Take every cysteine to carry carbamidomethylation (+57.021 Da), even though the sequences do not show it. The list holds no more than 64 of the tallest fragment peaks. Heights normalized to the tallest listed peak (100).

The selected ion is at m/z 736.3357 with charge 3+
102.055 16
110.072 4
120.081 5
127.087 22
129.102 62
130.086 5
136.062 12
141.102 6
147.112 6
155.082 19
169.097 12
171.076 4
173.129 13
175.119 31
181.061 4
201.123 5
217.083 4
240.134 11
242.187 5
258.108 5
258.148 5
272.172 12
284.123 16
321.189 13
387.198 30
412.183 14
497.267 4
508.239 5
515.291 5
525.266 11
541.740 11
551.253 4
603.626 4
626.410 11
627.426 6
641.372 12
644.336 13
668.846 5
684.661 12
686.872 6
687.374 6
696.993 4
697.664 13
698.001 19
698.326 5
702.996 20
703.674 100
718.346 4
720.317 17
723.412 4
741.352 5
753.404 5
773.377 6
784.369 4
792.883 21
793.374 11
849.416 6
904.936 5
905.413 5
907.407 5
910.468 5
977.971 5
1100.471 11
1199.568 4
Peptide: GPEQIKQEVES[Phospho]EEEKPDR
How sure: 99%
Modifications: phosphorylation on S11 | Molecular formula: C88H144N25O39P | Calculated monoisotopic mass: 2205.9791 Da | Explained intensity: 46% | Protein match: Cysteine-rich protein 2-binding protein (KAT14, Q9H8E8) | Organism: Homo sapiens | Observed mass: 2205.985 Da
Peak assignments:
102.055 16 E immonium
110.072 4 ?
120.081 5 ?
127.087 22 a2
129.102 62 ?
130.086 5 ?
136.062 12 ?
141.102 6 ?
147.112 6 ?
155.082 19 b2
169.097 12 ?
171.076 4 ?
173.129 13 ?
175.119 31 y1
181.061 4 ?
201.123 5 ?
217.083 4 ?
240.134 11 ?
242.187 5 int IK
258.108 5 int EQ
258.148 5 y4++
272.172 12 ?
284.123 16 b3
321.189 13 ?
387.198 30 y3
412.183 14 b4
497.267 4 ?
508.239 5 b5-NH3
515.291 5 y4
525.266 11 b5
541.740 11 ?
551.253 4 ?
603.626 4 ?
626.410 11 ?
627.426 6 ?
641.372 12 ?
644.336 13 y5
668.846 5 ?
684.661 12 ?
686.872 6 ?
687.374 6 ?
696.993 4 ?
697.664 13 ?
698.001 19 ?
698.326 5 ?
702.996 20 ?
703.674 100 p-H3PO4+++
718.346 4 ?
720.317 17 ?
723.412 4 ?
741.352 5 ?
753.404 5 ?
773.377 6 y6
784.369 4 ?
792.883 21 y13-H3PO4++
793.374 11 ?
849.416 6 y14-H3PO4++
904.936 5 ?
905.413 5 ?
907.407 5 ?
910.468 5 b8
977.971 5 y16-H3PO4++
1100.471 11 ?
1199.568 4 ?

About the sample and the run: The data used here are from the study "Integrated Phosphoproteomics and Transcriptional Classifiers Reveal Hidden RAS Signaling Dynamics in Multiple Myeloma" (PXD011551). This sample is of Homo sapiens origin. Experimental condition: health: multiple myeloma; strain: AMO-1; extract: phosphopeptide enrichment (Fe3+-IMAC). Peptides were produced with trypsin as the protease. The fragmentation method was HCD, and the measurements were made on Q Exactive Plus.